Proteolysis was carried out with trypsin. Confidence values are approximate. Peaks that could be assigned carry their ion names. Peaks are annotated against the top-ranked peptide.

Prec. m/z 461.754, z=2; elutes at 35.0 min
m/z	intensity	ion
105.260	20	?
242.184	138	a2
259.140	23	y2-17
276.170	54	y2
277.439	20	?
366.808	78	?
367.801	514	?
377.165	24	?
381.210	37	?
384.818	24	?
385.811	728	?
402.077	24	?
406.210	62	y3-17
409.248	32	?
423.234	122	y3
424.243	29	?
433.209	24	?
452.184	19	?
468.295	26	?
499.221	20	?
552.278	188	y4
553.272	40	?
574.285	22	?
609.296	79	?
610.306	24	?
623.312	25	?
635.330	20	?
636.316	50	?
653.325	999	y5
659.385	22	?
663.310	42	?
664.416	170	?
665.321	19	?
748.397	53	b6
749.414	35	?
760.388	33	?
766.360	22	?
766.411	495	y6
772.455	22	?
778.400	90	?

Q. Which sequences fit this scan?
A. (cam)-VLTEFTR, very likely